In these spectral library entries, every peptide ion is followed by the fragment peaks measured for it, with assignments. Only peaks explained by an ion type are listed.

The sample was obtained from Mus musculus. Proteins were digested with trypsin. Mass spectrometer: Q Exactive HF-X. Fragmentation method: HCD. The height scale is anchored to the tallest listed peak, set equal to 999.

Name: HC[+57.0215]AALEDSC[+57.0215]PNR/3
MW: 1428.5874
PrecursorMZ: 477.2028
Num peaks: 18
102.0556 414 Imm-E
110.0717 776 Imm-H
112.0872 87 Imm-R-NH3
133.0432 701 Imm-C(cam)
175.1192 382 y1
298.0989 135 b2
303.1140 111 internal C[+57.0215]AA
369.1347 139 b3
369.1843 80 y3-NH3
386.2146 999 y3
440.1713 506 b4
525.2635 136 a5
546.2454 229 y4
553.2553 415 b5
633.2823 237 y5
682.2952 110 b6
748.3028 325 y6
859.3411 85 y7-H2O
Posterior probability: 0.99

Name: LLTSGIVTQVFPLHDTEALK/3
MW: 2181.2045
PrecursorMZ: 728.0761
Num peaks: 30
101.0715 172 Imm-Q
102.0557 106 Imm-E
110.0713 181 Imm-H
120.0812 398 Imm-F
129.1026 258 y1-H2O
147.1132 177 y1
199.1806 999 a2
227.1757 589 b2
258.1465 95 internal SGI
260.1968 72 y2
328.2253 86 b3
329.1846 102 internal VTQ
512.2836 109 y9++
585.8162 81 y10++
586.3171 95 y10++ M+1
676.3577 83 y6
749.8965 208 y13++
799.4321 259 y14++
813.4150 121 y7
855.9727 82 y15++
884.4844 196 y16++
926.4849 71 y8
928.0123 120 y17++
978.5248 325 y18++
1023.5330 682 y9
1142.6539 87 b11-NH3
1170.6136 435 y10
1269.6777 149 y11
1498.8057 90 y13
1499.7985 99 y13 M+1
Posterior probability: 0.99